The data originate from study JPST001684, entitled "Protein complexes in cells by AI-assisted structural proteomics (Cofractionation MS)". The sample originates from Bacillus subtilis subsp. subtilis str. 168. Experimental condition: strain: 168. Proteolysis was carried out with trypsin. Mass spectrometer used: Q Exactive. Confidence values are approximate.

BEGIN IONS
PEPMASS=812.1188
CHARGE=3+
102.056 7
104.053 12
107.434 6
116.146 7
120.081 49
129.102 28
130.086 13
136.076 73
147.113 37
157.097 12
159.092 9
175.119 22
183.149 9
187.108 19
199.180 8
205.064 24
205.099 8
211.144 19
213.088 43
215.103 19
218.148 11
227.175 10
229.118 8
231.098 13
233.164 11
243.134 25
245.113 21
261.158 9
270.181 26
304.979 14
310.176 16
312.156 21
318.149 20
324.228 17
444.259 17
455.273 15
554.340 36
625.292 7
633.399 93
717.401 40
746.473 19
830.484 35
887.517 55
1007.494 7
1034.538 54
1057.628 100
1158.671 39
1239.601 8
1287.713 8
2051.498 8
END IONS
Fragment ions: 147.113 [y1]; 310.176 [y2]; 633.399 [y5]; 746.473 [y6]; 1057.628 [y9]; 1158.671 [y10]; 1287.713 [y11]; 455.273 [b4]; 554.340 [b5]; 717.401 [b6]; 830.484 [b7]; 887.517 [b8]; 444.259 [b8^2]; 1034.538 [b9]; 129.102 [y1-18]; 130.086 [y1-17]; 183.149 [internal LP-28]; 187.108 [internal DV-28]; 199.180 [internal LL-28]; 205.064 [internal GM(+15.99)]; 211.144 [internal LP]; 213.088 [internal PD]; 215.103 [internal DV]; 227.175 [internal LL]; 231.098 [internal ET]; 243.134 [internal IE]; 270.181 [internal AVV]; 312.156 [internal PDV]; 318.149 [internal LGM(+15.99)]; 324.228 [internal LPL]; 102.056 [imm(E)]; 104.053 [imm(M)]; 136.076 [imm(Y)]
Proposed peptide: RQAVVYLGM(+15.99)IETPDVLPLLYK
Confidence in the match: very strong, 99%
Modified residues: oxidation on M9
Elemental formula: C113H184N26O31S
Calculated mass: 2433.3342 Da
Precursor error: +0.2 ppm
Intensity explained: 82%
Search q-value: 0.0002
Protein match: Uncharacterized protein YpgR (ypgR, P54169)
Measured neutral mass: 2433.335 Da
Stretches of unproven order: R1-V4, P13-V15, P17-L19